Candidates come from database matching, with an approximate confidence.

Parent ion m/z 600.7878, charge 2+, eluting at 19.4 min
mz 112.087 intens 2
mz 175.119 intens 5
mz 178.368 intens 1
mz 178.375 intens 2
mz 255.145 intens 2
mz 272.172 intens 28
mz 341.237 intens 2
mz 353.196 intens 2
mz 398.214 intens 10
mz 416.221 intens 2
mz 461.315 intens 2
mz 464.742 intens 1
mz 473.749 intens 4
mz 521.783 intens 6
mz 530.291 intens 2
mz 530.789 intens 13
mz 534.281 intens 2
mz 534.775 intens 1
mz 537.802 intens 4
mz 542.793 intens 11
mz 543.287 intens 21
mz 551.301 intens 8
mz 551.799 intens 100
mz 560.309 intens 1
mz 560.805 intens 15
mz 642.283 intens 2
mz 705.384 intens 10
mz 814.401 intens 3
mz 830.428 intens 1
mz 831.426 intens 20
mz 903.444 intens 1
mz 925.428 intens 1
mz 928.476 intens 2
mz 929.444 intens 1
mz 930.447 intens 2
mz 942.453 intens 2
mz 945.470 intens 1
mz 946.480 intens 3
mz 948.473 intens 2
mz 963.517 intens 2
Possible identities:
- [TMTpro]-REDGS[Phospho]PR, probability 0.98
PTMs: a TMTpro tag on the N-terminus and phosphorylation on S5 | Molecular formula: C39[13C]7H79N14[15N]2O19P | Calculated mass: 1199.5621 Da | Precursor error: -0.8 ppm | Protein match: USP6 N-terminal-like protein (Usp6nl, Q80XC3) | Observed mass: 1199.561 Da
Marked peaks: y1 = 175.119 | y2 = 272.172 | b1 = 461.315 | b3 = 705.384 | y2-NH3 = 255.145 | y4-H3PO4 = 398.214 | y6-H3PO4 = 642.283 | b5-H3PO4 = 831.426 | b5-H3PO4 2+ = 416.221 | b6-H3PO4 = 928.476 | b6-H3PO4 2+ = 464.742 | precursor-H3PO4 2+ = 551.799 | immonium R-NH3 = 112.087

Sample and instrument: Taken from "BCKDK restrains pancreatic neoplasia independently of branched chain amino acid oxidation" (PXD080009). The sample under study is from Mus musculus. The sample: material: pancreas tissue; extract: phosphopeptide enrichment (Fe-NTA). Proteins were cut into peptides with trypsin. Run on Orbitrap Fusion Lumos, fragmented with HCD.